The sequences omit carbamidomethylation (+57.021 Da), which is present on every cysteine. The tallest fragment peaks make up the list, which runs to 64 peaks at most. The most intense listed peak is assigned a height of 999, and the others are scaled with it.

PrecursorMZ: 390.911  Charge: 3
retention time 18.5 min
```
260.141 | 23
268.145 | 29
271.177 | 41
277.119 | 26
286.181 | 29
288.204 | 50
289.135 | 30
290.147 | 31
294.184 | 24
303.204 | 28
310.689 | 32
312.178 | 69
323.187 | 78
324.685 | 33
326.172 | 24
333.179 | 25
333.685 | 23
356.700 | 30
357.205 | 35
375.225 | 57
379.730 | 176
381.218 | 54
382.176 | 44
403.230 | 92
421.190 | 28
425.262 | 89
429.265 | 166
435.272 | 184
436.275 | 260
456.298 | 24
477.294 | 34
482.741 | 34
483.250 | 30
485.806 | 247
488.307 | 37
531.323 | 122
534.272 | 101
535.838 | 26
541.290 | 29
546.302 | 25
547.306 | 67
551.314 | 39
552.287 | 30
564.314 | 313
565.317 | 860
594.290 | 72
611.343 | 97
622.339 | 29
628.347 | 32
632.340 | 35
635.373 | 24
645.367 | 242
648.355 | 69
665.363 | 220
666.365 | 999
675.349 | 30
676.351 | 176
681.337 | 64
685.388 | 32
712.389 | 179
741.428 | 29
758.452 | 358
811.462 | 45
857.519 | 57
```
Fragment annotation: 290.147: y(2), 323.187: y(5)²⁺, 379.730: y(6)²⁺, 403.230: y(3), 429.265: y(7)²⁺, 477.294: y(8)-NH3²⁺, 485.806: y(8)²⁺, 531.323: y(4), 628.347: y(5)-NH3, 645.367: y(5), 741.428: y(6)-NH3, 758.452: y(6), 857.519: y(7)
Possible sequences: {"TVLVINKIDR": "99%"}
Calculated mass: 1169.7132 Da
Likely also present: ANATVTWLHR, 3+, precursor 390.21. Ions: 312.178: y(2), 425.262: y(3), 611.343: y(4), 712.389: y(5), 811.462: y(6)

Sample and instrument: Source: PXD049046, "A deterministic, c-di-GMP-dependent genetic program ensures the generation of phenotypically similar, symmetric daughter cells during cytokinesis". The sample analysed here came from Myxococcus xanthus. Sample details: material: cells; treatment: biotin 100 µM and cephalexin 35 µg/ml; time: 4 h; medium: 1% CTT liquid medium; extract: streptavidin enrichment of biotinylated proteins, on-bead tryptic digest. Proteolysis: trypsin. Which instrument and fragmentation? Orbitrap Exploris 480 and HCD.